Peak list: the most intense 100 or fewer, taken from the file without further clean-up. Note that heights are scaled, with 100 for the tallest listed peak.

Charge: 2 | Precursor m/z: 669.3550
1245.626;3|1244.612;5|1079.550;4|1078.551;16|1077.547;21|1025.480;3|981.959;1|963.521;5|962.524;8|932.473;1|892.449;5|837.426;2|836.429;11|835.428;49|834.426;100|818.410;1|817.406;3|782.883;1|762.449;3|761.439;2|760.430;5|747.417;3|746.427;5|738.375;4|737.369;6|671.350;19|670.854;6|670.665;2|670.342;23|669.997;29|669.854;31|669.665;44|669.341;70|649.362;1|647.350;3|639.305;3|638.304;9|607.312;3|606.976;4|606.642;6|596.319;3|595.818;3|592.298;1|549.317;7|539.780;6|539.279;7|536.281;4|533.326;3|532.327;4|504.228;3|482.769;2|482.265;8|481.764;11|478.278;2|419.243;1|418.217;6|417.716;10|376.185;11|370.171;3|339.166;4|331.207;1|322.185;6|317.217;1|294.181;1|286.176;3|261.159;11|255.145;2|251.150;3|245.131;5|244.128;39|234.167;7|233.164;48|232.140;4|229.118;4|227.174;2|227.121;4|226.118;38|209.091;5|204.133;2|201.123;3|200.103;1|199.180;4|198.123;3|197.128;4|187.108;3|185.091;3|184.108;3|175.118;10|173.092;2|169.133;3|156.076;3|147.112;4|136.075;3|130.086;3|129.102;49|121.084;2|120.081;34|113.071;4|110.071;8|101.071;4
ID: FIDKPVC[Carbamidomethyl]FVGR
Confidence: confident, 99%
PTMs: carbamidomethylation on C7; Elemental formula: C62H96N16O15S; Precursor error: -0.5 ppm; Matched intensity: 51%; Bonds covered: 10 of 10; Protein: Replication protein A 14 kDa subunit (RPA3, P35244); Position in protein: 20-30; Measured neutral mass: 1336.695 Da
Annotated peaks: y1 = 175.118; y2 = 232.140; y3 = 331.207; y4 = 478.278; y5 = 638.304; y6 = 737.369; y7 = 834.426; y7^2 = 417.716; y8 = 962.524; y8^2 = 481.764; y9 = 1077.547; y9^2 = 539.279; y10^2 = 595.818; b2 = 261.159; b3 = 376.185; y7-17 = 817.406; a2 = 233.164; int(PV-28) = 169.133; int(PV) = 197.128; int(ID-28) = 201.123; int(ID) = 229.118; int(DK) = 244.128; int(PVC[Carbamidomethyl]F) = 504.228; immonium F = 120.081; immonium F iso1 = 121.084; a2 iso1 = 234.167; int(DK) iso1 = 245.131; y7^2 iso1 = 418.217; y8^2 iso1 = 482.265; y8^2 iso2 = 482.769; y9^2 iso1 = 539.780; y10^2 iso1 = 596.319; y5 iso1 = 639.305; y6 iso1 = 738.375; y7-17 iso1 = 818.410; y7 iso1 = 835.428; y7 iso2 = 836.429; y7 iso3 = 837.426; y8 iso1 = 963.521; y9 iso1 = 1078.551; y9 iso2 = 1079.550

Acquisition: The origin of the sample is Homo sapiens. Sample conditions: strain: K562; treatment: none (nuclear proteome); extract: nuclear extract, FASP digest; method: label-free, SAX fractionation; fraction: SAX pH 11. Peptide fragmentation: HCD.